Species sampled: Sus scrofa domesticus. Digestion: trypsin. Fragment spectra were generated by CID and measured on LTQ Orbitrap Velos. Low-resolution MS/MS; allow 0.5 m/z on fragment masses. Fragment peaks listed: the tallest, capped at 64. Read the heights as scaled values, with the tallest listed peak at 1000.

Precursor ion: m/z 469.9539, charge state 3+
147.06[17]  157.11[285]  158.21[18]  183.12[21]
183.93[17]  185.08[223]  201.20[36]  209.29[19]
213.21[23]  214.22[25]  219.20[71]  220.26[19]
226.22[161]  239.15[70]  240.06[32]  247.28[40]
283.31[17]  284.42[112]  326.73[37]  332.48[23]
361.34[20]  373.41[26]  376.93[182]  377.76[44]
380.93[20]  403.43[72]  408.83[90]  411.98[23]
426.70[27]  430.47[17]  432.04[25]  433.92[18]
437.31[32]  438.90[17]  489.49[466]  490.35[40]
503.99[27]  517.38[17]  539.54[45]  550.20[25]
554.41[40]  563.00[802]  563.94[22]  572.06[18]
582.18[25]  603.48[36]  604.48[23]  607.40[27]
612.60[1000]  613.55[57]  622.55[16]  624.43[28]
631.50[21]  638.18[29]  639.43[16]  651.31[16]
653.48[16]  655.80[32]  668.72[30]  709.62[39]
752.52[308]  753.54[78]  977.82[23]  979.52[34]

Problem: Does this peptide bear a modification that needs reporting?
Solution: No.

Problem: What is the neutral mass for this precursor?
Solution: Evaluating 3 × (m/z − 1.00728) gives 1406.840 Da.

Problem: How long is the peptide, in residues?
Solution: 13 residues in total.

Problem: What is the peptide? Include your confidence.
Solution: ALVFPKPPRPGTK 0.99

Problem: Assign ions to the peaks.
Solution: 752.52 -> y(7); 376.93 -> y(7) 2+; 977.82 -> y(9); 489.49 -> y(9) 2+; 563.00 -> y(10) 2+; 612.60 -> y(11) 2+; 408.83 -> y(11) 3+; 185.08 -> b(2); 284.42 -> b(3); 503.99 -> b(9) 2+; 631.50 -> b(12) 2+; 157.11 -> a(2)

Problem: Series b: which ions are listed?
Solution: b2, b3, b9 and b12.

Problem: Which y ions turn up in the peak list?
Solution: y7, y9, y10 and y11.

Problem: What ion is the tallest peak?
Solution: The ion observed at m/z 612.60 is y(11) 2+. It represents the last 11 residues (VFPKPPRPGTK), charge 2+.